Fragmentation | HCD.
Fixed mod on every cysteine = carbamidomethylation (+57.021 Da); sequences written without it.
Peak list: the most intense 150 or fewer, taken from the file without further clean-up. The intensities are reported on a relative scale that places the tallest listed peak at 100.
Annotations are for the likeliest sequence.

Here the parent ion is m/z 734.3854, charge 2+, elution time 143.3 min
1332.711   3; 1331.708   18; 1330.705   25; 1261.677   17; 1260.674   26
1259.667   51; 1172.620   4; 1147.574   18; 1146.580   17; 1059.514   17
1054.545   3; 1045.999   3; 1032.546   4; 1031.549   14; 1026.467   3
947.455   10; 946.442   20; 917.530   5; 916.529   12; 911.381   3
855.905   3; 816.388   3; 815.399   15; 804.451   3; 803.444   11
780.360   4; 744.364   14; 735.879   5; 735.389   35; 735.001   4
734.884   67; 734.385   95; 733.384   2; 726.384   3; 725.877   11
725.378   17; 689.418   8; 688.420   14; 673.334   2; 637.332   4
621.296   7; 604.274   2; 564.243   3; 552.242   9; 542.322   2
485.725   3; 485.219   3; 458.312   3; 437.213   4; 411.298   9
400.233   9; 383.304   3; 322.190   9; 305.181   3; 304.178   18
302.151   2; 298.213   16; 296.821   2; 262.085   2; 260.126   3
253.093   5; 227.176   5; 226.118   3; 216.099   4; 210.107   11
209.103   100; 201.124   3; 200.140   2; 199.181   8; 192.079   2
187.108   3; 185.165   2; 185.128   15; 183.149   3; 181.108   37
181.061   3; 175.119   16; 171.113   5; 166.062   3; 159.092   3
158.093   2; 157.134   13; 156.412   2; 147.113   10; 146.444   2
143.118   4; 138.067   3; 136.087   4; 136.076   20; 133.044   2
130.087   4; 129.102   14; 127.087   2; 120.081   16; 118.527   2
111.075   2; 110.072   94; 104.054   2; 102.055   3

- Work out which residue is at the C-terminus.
  It is arginine (R).

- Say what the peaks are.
  y1 +R = 175.119; y4 +AIV = 458.312; y6 +MV = 688.420; y7 +D = 803.444; y8 +L = 916.529; y9 +D = 1031.549; y10 +D = 1146.580; y11 +L = 1259.667; y12 +A = 1330.705; b2 +HA = 209.103; b3 +L = 322.190; b4 +D = 437.213; b5 +D = 552.242; b7 +LD = 780.360; b8 +M = 911.381; y1-NH3 = 158.093; b3-H2O = 304.178; a2 = 181.108; parent-H2O^2+ = 725.378; parent^2+ = 734.385; VA-CO internal = 143.118; AL-CO internal = 157.134; VA internal = 171.113; AL internal = 185.128; MVA internal = 302.151; imm. M = 104.054; imm. H = 110.072; imm. H iso1 = 111.075; b2 iso1 = 210.107; b3-H2O iso1 = 305.181; y6 iso1 = 689.418; parent-H2O^2+ iso1 = 725.877; parent-H2O^2+ iso2 = 726.384; parent^2+ iso1 = 734.884; parent^2+ iso2 = 735.389; y7 iso1 = 804.451; y8 iso1 = 917.530; y9 iso1 = 1032.546; y10 iso1 = 1147.574; y11 iso1 = 1260.674; y11 iso2 = 1261.677; y12 iso1 = 1331.708; y12 iso2 = 1332.711

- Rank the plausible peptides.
  HALDDLDMVAIVR
Match probability: 99%
Competing matches: n/a

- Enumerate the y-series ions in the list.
  y1, y4, y6, y7, y8, y9, y10, y11 and y12.

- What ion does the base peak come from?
  At m/z 209.103: b2, corresponding to the first 2 residues (HA), charge 1+.

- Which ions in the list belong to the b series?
  b2, b3, b4, b5, b7 and b8.